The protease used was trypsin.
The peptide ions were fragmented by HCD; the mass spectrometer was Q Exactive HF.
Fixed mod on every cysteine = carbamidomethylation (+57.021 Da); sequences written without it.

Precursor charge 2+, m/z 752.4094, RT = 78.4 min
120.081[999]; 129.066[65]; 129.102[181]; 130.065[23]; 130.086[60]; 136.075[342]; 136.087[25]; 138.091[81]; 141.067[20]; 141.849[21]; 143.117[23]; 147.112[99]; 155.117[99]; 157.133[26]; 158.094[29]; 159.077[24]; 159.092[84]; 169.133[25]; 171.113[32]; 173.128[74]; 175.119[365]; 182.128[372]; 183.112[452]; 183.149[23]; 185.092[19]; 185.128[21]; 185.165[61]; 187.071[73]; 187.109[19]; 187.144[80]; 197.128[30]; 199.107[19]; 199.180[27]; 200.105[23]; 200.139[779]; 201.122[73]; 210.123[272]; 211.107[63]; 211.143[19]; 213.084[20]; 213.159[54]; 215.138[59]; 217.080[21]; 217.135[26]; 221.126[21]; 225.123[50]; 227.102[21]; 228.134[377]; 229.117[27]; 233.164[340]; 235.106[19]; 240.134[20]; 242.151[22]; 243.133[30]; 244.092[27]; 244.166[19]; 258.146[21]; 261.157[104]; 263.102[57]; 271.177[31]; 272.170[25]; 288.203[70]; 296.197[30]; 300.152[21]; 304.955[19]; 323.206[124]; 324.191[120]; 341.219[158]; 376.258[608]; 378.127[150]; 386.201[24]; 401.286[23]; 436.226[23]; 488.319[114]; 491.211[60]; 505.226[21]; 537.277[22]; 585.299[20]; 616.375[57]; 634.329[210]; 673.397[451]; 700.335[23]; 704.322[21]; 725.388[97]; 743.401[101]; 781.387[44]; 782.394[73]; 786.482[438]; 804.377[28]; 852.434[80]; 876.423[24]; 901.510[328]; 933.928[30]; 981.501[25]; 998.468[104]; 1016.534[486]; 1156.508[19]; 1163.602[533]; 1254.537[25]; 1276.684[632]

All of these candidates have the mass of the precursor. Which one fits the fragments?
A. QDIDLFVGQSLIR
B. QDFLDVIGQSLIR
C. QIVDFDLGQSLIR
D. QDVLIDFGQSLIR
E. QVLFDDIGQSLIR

The answer is E, QVLFDDIGQSLIR.

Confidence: confident
Ions assigned: imm(F) (120.081) | internal-IG-CO (143.117) | y1-NH3 (158.094) | internal-IG (171.113) | internal-SL-CO (173.128) | y1 (175.119) | internal-SL-H2O (183.112) | internal-VL-CO (185.165) | a2 (200.139) | internal-SL (201.122) | b2-H2O (210.123) | b2-NH3 (211.107) | internal-VL (213.159) | b2 (228.134) | internal-DI (229.117) | internal-LF-CO (233.164) | internal-FD-CO (235.106) | internal-LF (261.157) | internal-FD (263.102) | y2-NH3 (271.177) | y2 (288.203) | b3-H2O (323.206) | b3-NH3 (324.191) | b3 (341.219) | internal-FDD (378.127) | internal-IGQS (386.201) | y3 (401.286) | y4 (488.319) | internal-LFDD (491.211) | b5-H2O (585.299) | y5 (616.375) | y6 (673.397) | b6-H2O (700.335) | precursor-H2O++ (743.401) | y7 (786.482) | y8 (901.510) | y9 (1016.534) | y10 (1163.602) | y11 (1276.684)